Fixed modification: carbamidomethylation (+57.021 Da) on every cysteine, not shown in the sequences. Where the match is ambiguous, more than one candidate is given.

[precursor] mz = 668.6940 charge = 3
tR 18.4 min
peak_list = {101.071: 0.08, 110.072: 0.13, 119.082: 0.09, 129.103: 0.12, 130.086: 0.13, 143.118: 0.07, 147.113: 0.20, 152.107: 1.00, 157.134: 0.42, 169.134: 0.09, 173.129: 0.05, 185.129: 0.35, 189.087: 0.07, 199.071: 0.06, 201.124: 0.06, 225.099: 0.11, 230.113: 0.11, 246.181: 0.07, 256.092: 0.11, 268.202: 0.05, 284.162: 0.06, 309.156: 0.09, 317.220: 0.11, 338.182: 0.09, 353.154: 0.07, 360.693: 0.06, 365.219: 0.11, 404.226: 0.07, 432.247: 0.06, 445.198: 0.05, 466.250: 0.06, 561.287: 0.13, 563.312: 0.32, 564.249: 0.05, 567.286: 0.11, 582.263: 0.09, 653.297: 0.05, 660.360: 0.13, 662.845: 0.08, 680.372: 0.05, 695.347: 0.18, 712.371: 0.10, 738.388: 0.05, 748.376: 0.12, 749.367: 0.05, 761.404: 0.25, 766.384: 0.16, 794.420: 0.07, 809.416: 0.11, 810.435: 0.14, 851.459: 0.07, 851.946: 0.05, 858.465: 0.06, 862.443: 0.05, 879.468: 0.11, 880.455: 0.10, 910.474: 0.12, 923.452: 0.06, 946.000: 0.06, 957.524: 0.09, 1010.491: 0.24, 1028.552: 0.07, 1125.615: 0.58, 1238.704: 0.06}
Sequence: LATQQSHIPAK(cr)TVEDAVK 99%
Modifications: crotonylation on K11
Elemental formula: C88H146N24O29
Calculated mass: 2003.0688 Da
Precursor mass error: -4.3 ppm
Matched intensity: 55%
Cleavages seen: 12 of 17
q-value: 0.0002
Protein match: Integration host factor subunit beta (ihfB, P0A6Y3)
Position in protein: 10-27
Species: Escherichia coli
Ions assigned: 1125.615: y(10), 157.134: a(2), 185.129: b(2), 563.312: y(10) 2+, 761.404: y(7), 147.113: y(1), 766.384: b(7), 130.086: y(1)-NH3, 561.287: y(5), 110.072: imm. H, 660.360: y(6), 910.474: y(16) 2+, 748.376: b(7)-H2O, 129.103: y(1)-H2O, 230.113: internal-TQ, 225.099: internal-SH, 317.220: y(3), 879.468: b(8), 365.219: internal-PAK(cr), 338.182: internal-SHI, 957.524: y(8), 101.071: imm. Q, 353.154: internal-QSH, 246.181: y(2), 432.247: y(4), 946.000: y(17) 2+, 201.124: internal-TV, 1238.704: y(11), 862.443: b(8)-NH3, 173.129: internal-TV-CO, 738.388: a(7)

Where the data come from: The biological material was derived from Escherichia coli. Whole-cell protein digested with trypsin; crotonyl-lysine peptides enriched with anti-crotonyl resin; nanoLC on a 15 cm C18 column with a 40 min gradient; NSI Q Exactive Plus MS/MS. The digestion used trypsin. These are HCD spectra.